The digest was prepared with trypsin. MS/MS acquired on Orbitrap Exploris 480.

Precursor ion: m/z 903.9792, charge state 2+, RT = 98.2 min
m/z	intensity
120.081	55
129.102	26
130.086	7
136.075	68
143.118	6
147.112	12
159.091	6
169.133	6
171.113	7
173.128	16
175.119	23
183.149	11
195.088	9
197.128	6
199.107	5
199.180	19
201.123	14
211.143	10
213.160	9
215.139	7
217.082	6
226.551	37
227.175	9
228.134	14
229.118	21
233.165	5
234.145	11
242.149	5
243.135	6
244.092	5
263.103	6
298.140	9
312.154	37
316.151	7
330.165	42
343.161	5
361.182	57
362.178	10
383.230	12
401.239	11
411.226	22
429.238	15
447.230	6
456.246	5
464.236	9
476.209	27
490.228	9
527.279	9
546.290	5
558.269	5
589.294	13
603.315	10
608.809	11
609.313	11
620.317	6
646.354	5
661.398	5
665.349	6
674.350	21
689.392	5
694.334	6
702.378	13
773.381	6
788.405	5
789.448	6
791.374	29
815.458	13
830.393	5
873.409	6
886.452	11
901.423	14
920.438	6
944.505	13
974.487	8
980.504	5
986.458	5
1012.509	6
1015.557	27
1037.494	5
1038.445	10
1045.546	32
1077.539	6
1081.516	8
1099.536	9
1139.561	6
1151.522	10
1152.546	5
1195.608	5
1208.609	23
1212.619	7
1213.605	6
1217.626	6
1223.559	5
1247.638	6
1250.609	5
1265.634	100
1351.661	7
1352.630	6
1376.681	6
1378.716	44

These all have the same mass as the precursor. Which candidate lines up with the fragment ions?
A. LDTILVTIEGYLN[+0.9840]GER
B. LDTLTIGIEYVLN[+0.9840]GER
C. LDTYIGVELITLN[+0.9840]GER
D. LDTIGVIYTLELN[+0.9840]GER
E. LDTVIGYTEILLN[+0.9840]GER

Candidate E. A count of matched b and y ions gives 7 for A, 6 for B, 7 for C, 7 for D and 14 for E.

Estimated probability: 99%
Annotation: 1265.634 -> y11, 136.075 -> imm(Y), 361.182 -> y3, 1378.716 -> y12, 330.165 -> b3, 312.154 -> b3-H2O, 1045.546 -> y9, 476.209 -> y4, 1208.609 -> y10, 175.119 -> y1, 411.226 -> b4-H2O, 229.118 -> b2, 199.180 -> IL-CO internal, 429.238 -> b4, 201.123 -> a2, 702.378 -> y6, 589.294 -> y5, 815.458 -> y7, 944.505 -> y8, 401.239 -> a4, 298.140 -> DTV-H2O internal, 213.160 -> VI internal, 227.175 -> IL internal, 464.236 -> y8-NH3 2+, 974.487 -> b9-H2O, 171.113 -> IG internal, 215.139 -> EI-CO internal, 316.151 -> DTV internal, 217.082 -> DT internal, 143.118 -> IG-CO internal, 243.135 -> EI internal